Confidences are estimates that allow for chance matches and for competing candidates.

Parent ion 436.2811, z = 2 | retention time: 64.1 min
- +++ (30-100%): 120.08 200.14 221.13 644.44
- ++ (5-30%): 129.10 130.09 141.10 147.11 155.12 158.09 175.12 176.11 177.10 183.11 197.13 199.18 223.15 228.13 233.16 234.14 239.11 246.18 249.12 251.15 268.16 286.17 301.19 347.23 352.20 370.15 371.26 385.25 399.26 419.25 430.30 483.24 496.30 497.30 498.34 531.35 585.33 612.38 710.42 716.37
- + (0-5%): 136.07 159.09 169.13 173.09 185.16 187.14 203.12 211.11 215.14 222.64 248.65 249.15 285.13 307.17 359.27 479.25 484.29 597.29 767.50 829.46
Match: NILTAIVK
Confidence: 99%
Modified residues: none; Matched intensity: 34%; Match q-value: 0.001; Stretches of unproven order: N1-I2, A5-I6
Peak annotations: 129.10 is y1-H2O, 130.09 is y1-NH3, 147.11 is y1, 200.14 is a2, 211.11 is b2-NH3, 228.13 is b2, 246.18 is y2, 268.16 is LTA-H2O internal, 286.17 is LTA internal, 399.26 is ILTA internal, 430.30 is y4, 531.35 is y5

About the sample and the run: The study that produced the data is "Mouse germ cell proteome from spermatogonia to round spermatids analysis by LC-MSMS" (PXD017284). The sample comes from Mus musculus. Protease: trypsin. Fragment spectra were generated by HCD and measured on Q Exactive HF.